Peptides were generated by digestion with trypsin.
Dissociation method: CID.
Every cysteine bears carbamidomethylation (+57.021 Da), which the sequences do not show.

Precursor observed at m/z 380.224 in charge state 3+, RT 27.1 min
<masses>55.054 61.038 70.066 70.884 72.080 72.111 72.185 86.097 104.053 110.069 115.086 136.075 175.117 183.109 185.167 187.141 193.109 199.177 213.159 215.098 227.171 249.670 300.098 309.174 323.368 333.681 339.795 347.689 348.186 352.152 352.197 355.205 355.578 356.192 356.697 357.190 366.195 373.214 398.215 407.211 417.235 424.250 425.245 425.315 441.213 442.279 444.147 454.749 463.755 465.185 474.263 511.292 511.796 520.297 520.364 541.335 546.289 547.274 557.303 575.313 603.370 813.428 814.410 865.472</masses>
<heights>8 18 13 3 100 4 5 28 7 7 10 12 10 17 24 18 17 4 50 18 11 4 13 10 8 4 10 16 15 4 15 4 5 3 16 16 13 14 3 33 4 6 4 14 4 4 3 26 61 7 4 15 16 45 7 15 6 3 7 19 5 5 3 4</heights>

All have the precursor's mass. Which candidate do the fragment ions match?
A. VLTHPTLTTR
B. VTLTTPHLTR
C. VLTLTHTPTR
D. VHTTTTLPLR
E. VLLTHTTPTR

E.

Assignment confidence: 99%
Peak identities: 70.066 immonium P | 72.080 immonium V | 86.097 immonium L/I | 110.069 immonium H | 175.117 y1 | 185.167 a2 | 213.159 b2 | 347.689 y6-18^2 | 352.197 int LTH | 355.205 y3-18 | 356.192 y3-17 | 356.697 y6^2 | 373.214 y3 | 398.215 y7-18^2 | 407.211 y7^2 | 454.749 y8-18^2 | 463.755 y8^2 | 474.263 y4 | 511.292 y9-18^2 | 511.796 y9-18^2 M+1 | 520.297 y9^2 | 557.303 y5-18 | 575.313 y5 | 813.428 y7